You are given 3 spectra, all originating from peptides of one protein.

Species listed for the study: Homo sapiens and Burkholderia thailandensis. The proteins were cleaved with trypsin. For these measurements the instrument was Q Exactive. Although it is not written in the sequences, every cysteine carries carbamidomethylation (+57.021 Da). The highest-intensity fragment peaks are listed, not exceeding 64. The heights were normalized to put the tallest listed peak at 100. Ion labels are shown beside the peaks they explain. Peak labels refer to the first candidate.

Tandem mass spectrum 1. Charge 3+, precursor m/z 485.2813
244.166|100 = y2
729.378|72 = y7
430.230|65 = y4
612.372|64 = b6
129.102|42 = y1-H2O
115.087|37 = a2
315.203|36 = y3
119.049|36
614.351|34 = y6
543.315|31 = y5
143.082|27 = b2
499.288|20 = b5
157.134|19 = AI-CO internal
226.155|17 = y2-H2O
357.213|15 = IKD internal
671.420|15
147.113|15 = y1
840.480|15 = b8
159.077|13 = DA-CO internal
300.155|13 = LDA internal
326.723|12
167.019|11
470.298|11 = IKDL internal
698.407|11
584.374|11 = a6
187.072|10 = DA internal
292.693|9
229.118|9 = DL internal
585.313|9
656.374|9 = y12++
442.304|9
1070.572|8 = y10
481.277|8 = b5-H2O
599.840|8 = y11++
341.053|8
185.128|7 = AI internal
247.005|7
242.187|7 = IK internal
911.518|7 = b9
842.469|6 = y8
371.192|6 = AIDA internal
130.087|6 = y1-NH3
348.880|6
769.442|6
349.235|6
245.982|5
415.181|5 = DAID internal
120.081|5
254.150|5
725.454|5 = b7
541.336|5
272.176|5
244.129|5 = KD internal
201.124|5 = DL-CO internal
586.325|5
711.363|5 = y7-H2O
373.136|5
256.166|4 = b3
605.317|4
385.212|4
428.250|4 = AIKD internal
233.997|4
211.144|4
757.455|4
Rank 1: AAIKDLLDAIDAPK - very high

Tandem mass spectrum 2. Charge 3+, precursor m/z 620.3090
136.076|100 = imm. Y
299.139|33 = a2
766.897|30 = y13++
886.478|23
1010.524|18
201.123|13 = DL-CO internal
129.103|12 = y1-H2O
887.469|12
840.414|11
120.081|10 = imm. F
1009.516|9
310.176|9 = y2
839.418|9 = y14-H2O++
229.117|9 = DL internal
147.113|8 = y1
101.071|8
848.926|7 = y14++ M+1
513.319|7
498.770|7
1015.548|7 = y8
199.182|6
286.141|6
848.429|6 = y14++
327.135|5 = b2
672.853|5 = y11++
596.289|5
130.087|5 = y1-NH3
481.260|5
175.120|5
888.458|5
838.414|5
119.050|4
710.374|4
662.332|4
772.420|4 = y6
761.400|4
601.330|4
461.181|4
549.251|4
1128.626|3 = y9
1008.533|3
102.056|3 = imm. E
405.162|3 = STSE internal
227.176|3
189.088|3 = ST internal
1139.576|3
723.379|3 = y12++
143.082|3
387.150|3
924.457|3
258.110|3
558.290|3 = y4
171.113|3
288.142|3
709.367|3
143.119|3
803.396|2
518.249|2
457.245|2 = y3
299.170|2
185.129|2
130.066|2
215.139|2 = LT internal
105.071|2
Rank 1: YYSTSEIKDLTTFYK - very high

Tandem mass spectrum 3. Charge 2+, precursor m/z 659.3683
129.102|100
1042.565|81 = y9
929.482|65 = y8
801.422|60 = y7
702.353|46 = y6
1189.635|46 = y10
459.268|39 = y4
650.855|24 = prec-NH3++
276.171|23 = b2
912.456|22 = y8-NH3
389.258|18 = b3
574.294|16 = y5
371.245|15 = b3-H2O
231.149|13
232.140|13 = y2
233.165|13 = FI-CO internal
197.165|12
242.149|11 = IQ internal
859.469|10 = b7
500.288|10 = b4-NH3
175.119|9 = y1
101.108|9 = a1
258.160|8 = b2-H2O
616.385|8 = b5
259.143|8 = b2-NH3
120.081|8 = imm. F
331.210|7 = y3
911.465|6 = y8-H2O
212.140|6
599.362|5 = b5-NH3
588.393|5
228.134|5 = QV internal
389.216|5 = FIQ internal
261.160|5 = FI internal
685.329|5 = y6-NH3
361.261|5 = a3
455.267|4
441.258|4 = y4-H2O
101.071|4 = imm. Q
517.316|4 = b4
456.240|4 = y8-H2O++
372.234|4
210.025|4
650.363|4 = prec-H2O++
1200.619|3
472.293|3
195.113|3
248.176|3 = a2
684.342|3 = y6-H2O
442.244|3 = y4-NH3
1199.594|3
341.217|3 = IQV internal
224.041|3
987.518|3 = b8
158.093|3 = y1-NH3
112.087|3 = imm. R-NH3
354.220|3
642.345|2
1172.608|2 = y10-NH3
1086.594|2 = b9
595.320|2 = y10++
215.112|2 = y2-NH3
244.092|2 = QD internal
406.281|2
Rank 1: KFIQVQDQVGR - very high

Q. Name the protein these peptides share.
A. DUF2059 domain-containing protein (C7S16_1635, A0AAW9D581, Burkholderia thailandensis).

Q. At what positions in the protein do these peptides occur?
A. AAIKDLLDAIDAPK (43-56), YYSTSEIKDLTTFYK (135-149), KFIQVQDQVGR (155-165).

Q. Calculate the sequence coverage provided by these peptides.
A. They cover 20% of the protein, 40 of its 198 residues.